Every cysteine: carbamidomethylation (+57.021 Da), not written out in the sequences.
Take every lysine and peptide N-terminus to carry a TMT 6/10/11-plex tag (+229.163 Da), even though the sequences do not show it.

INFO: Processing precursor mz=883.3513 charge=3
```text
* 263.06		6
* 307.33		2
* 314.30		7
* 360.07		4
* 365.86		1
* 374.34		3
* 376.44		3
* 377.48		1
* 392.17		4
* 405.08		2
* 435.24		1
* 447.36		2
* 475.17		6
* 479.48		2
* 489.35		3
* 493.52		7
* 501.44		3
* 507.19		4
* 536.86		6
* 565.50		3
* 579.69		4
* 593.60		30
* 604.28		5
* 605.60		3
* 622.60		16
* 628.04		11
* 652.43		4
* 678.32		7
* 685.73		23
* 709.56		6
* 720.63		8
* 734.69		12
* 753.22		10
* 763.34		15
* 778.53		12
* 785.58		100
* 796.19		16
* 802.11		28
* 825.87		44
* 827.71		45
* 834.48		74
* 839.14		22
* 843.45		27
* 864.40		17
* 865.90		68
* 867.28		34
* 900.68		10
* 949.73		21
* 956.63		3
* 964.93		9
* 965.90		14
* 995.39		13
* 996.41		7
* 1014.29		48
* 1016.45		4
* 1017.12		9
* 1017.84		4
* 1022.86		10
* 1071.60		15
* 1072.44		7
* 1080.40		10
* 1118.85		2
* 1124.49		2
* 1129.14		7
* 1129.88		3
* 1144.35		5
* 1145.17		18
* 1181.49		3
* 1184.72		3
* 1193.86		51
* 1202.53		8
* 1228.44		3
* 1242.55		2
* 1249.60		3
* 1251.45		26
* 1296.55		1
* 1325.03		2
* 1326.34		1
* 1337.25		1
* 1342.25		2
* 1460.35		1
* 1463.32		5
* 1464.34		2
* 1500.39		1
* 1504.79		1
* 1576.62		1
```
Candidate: QIRPCTSLS[+79.9663]DGEEDEDDEDE
ID confidence: 98%
PTMs: phosphorylation on S9
Precursor mass error: +0.1 ppm
Matched intensity: 41%
Bonds covered: 14 of 19
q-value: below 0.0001
Taxon: Homo sapiens
Observed mass: 2647.032 Da
Matched peaks: 263.06 [y2] | 314.30 [b3++] | 374.34 [y3-H2O] | 392.17 [y3] | 493.52 [b6++] | 507.19 [y4] | 536.86 [b7++] | 593.60 [b8++] | 604.28 [y5-H2O] | 628.04 [b9-H3PO4++] | 685.73 [b10-H3PO4++] | 734.69 [b10++] | 763.34 [b11++] | 778.53 [b12-H3PO4++] | 827.71 [b12++] | 900.68 [b14-H3PO4++] | 949.73 [b14++] | 964.93 [b15-H3PO4++] | 995.39 [y8] | 996.41 [y8 13C] | 1014.29 [b15++] | 1022.86 [b16-H3PO4++] | 1071.60 [b16++] | 1080.40 [b17-H3PO4++ or y18-H2O++] | 1124.49 [y9] | 1129.14 [b17++] | 1181.49 [y10] | 1184.72 [b18-H2O++] | 1193.86 [b18++] | 1251.45 [b19++] | 1296.55 [y11] | 1463.32 [y12] | 1464.34 [y12 13C] | 1576.62 [y13]

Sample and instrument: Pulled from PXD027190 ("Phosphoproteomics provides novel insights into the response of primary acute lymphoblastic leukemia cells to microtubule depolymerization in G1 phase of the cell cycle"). Organism of origin: Homo sapiens. Conditions of this sample: strain: ALL-5 primary acute lymphoblastic leukemia cells; material: cells (G1 phase, elutriated); health: acute lymphoblastic leukemia; medium: Iscove's Modified Dulbecco's Medium with supplements; extract: phosphopeptide enriched (TiO2 and Fe-NTA). Proteins were subjected to digestion with trypsin. Instrument used: Orbitrap Fusion Lumos. MS2 resolution: low (0.5 m/z tolerance).